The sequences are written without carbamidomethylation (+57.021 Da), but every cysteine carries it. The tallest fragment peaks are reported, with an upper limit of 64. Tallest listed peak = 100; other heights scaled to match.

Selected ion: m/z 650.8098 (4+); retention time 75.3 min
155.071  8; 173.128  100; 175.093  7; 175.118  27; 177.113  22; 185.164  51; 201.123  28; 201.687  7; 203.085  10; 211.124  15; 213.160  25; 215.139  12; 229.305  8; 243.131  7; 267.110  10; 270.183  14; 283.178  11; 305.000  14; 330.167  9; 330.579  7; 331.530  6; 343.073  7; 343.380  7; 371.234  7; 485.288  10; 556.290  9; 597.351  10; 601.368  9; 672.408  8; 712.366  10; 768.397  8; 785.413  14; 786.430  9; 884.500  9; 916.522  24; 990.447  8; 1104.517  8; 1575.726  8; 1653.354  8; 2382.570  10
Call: IVSIEAFEHFGHENYDDFFKR
Chance of being right: 90%
Other possibilities: none in contention
Chemical formula: C121H166N30O35; Calculated mass: 2599.2132 Da; Precursor mass error: -1.2 ppm; Share of listed intensity explained: 24%; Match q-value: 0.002; Source protein: Hydroxymycolate synthase MmaA4 (mmaA4, Q79FX8); Taxon: Mycobacterium tuberculosis; Observed mass: 2599.210 Da
Fragment matches:
155.071  8 ?; 173.128  100 ?; 175.093  7 ?; 175.118  27 y1; 177.113  22 ?; 185.164  51 a2; 201.123  28 ?; 201.687  7 ?; 203.085  10 ?; 211.124  15 ?; 213.160  25 b2; 215.139  12 ?; 229.305  8 ?; 243.131  7 ?; 267.110  10 ?; 270.183  14 ?; 283.178  11 ?; 305.000  14 ?; 330.167  9 int. SIE; 330.579  7 ?; 331.530  6 ?; 343.073  7 ?; 343.380  7 ?; 371.234  7 ?; 485.288  10 ?; 556.290  9 ?; 597.351  10 y4; 601.368  9 ?; 672.408  8 ?; 712.366  10 y5; 768.397  8 ?; 785.413  14 ?; 786.430  9 ?; 884.500  9 ?; 916.522  24 ?; 990.447  8 ?; 1104.517  8 y8; 1575.726  8 ?; 1653.354  8 ?; 2382.570  10 ?

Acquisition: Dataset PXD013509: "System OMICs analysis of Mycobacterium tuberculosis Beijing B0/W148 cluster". Sampled organism(s): Mycobacterium tuberculosis. Sample details: material: cells; medium: Middlebrook 7H9 with OADC; extract: whole-cell lysate, in-gel trypsin digest. The protease used was trypsin. What were the spectra measured on? Q Exactive.